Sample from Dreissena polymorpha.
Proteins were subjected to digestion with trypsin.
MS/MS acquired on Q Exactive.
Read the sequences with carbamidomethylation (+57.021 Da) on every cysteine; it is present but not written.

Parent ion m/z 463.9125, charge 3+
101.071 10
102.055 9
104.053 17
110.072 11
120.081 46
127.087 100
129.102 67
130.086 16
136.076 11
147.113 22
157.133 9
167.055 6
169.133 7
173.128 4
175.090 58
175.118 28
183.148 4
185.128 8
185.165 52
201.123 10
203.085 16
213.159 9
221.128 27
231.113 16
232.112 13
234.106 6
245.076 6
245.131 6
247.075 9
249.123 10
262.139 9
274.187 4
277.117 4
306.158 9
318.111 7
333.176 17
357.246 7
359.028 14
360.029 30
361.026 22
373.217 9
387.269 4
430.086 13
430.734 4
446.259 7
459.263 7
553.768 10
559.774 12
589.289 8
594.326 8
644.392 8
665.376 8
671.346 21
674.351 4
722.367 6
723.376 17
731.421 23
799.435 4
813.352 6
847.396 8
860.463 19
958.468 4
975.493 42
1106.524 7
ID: VLAMDESMRPIK (secure)
Modifications: none | Monoisotopic mass: 1388.7156 Da | Precursor mass error: +0.1 ppm | Explained intensity: 33% | Neutral mass: 1388.716 Da | Residues the ladder does not order: V1-L2, M8-R9, P10-I11
Fragment matches:
- immonium E, 102.055
- immonium M, 104.053
- y1-H2O, 129.102
- y1-NH3, 130.086
- y1, 147.113
- a2, 185.165
- b2, 213.159
- AMD internal, 318.111
- y3, 357.246
- y7++, 430.734
- y9++, 553.768
- y10++, 589.289
- y5, 644.392
- y6, 731.421
- y7, 860.463
- y8-NH3, 958.468
- y8, 975.493
- y9, 1106.524